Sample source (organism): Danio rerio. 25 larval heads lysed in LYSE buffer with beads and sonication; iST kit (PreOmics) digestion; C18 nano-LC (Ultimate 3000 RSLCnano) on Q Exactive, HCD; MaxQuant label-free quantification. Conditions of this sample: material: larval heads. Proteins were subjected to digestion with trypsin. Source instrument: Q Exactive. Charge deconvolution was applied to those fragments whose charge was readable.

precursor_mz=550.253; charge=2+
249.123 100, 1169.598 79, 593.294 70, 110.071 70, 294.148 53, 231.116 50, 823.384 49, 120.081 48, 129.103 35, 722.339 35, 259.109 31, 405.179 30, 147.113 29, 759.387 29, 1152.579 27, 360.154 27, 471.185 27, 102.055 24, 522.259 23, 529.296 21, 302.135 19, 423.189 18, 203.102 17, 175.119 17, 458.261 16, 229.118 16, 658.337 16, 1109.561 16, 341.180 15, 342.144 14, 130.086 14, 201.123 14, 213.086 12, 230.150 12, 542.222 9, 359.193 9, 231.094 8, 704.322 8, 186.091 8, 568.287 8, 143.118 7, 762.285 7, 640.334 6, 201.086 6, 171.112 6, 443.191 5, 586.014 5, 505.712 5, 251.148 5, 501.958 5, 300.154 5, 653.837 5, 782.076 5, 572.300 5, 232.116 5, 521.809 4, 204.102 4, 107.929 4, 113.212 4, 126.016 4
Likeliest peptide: EFTEAVEM(ox)K [very high]
Explained intensity: 63% | Backbone bonds with an ion: 7 of 8 | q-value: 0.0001 | From protein: Prohibitin 1 isoform X1 (phb, A0AC58IDC6) | Residues: 177-185 | Taxon: Danio rerio | Measured neutral mass: 1098.491 Da | Residues the ladder does not order: E1-F2
Peak labels: 102.055 [a1], 120.081 [imm(F)], 129.103 [y1-18], 130.086 [y1-17], 143.118 [internal AV-28], 147.113 [y1], 171.112 [internal AV], 201.086 [internal EA], 201.123 [internal VE-28], 229.118 [internal VE], 230.150 [y2-64], 249.123 [a2], 259.109 [b2-18], 294.148 [y2], 300.154 [internal EAV], 302.135 [internal TEA], 359.193 [y3-64], 360.154 [b3-18], 405.179 [y3-18], 423.189 [y3], 458.261 [y4-64], 522.259 [y4], 529.296 [y5-64], 593.294 [y5], 658.337 [y6-64], 704.322 [y6-18], 722.339 [y6], 759.387 [y7-64], 823.384 [y7]